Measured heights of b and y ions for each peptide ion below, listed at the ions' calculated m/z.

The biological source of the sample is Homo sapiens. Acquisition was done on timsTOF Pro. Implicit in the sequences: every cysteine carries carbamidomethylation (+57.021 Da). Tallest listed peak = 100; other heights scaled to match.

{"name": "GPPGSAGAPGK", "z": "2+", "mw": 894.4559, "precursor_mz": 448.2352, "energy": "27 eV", "peak_list": [[301.187,56.7,"y3"],[372.224,68.5,"y4"],[429.246,63.1,"y5"],[500.283,72.9,"y6"],[524.246,80.2,"b7"],[587.315,58.5,"y7"],[595.283,59.5,"b8"],[644.336,79.3,"y8"],[692.336,72.1,"b9"],[741.389,100.0,"y9"],[749.358,57.7,"b10"]]}

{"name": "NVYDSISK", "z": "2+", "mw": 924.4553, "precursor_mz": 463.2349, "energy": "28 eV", "peak_list": [[234.145,32.8,"y2"],[347.229,38.7,"y3"],[434.261,37.5,"y4"],[549.288,53.1,"y5"],[712.351,100.0,"y6"],[811.420,31.2,"y7"]]}

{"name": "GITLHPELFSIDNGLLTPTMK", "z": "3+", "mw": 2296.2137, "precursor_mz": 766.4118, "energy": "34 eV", "peak_list": [[476.254,51.8,"y4"],[504.779,67.3,"b9++"],[522.303,21.4,"b5"],[577.301,56.0,"y5"],[690.385,53.6,"y6"],[747.883,100.0,"b14++"],[748.399,53.0,"b7"],[803.470,46.4,"y7"],[860.491,45.2,"y8"],[861.483,39.3,"b8"],[974.534,43.5,"y9"],[1008.551,25.0,"b9"],[1010.541,26.2,"b19++"],[1089.561,44.0,"y10"],[1095.583,29.8,"b10"],[1323.694,28.6,"b12"],[1494.759,40.5,"b14"]]}

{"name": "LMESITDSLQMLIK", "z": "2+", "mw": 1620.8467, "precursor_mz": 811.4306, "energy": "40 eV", "peak_list": [[461.206,95.0,"b4"],[574.291,77.3,"b5"],[632.380,100.0,"y5"],[832.496,56.0,"y7"],[947.523,32.6,"y8"],[990.481,65.2,"b9"],[1048.571,44.0,"y9"],[1161.655,59.6,"y10"],[1377.729,37.6,"y12"]]}

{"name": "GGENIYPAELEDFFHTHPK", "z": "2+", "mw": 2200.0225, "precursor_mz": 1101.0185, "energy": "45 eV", "peak_list": [[358.136,100.0,"b4"],[471.220,93.3,"b5"],[619.331,55.5,"y5"],[634.283,7.6,"b6"],[731.336,72.3,"b7"],[802.373,15.1,"b8"],[913.468,49.6,"y7"],[931.416,58.8,"b9"],[1028.495,55.5,"y8"],[1470.701,50.4,"y12"],[1567.754,80.7,"y13"]]}

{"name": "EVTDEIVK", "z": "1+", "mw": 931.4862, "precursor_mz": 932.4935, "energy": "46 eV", "peak_list": [[229.118,54.0,"b2"],[359.265,55.3,"y3"],[488.308,76.3,"y4"],[574.235,100.0,"b5"],[687.320,84.2,"b6"],[704.383,7.9,"y6"],[786.388,48.7,"b7"]]}

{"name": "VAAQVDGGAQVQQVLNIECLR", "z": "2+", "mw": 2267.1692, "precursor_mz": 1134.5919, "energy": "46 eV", "peak_list": [[370.208,59.6,"b4"],[448.234,32.4,"y3"],[577.276,100.0,"y4"],[584.304,30.7,"b6"],[690.360,76.0,"y5"],[769.384,31.1,"b9"],[804.403,34.7,"y6"],[897.442,30.2,"b10"],[917.487,34.7,"y7"],[996.511,36.0,"b11"],[1016.556,20.0,"y8"],[1124.569,58.2,"b12"],[1144.614,12.4,"y9"],[1252.628,35.5,"b13"],[1272.673,33.8,"y10"],[1351.696,38.2,"b14"],[1371.741,23.6,"y11"],[1499.800,39.6,"y12"]]}

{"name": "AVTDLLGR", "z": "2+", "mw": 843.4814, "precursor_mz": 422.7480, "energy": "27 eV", "peak_list": [[345.224,58.7,"y3"],[458.309,100.0,"y4"],[500.271,41.3,"b5"],[573.336,75.1,"y5"],[674.383,98.1,"y6"],[773.452,24.4,"y7"]]}

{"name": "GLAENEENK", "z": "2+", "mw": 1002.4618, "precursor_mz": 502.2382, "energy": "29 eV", "peak_list": [[261.156,100.0,"y2"],[371.193,84.6,"b4"],[390.198,59.2,"y3"],[519.241,17.7,"y4"],[633.284,43.8,"y5"],[762.326,34.6,"y6"],[833.364,62.3,"y7"]]}

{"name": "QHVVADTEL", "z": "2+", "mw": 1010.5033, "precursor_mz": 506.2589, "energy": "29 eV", "peak_list": [[266.125,34.4,"b2"],[365.193,100.0,"b3"],[464.262,41.4,"b4"],[535.299,61.4,"b5"],[650.326,29.8,"b6"],[751.373,39.1,"b7"],[880.416,34.4,"b8"]]}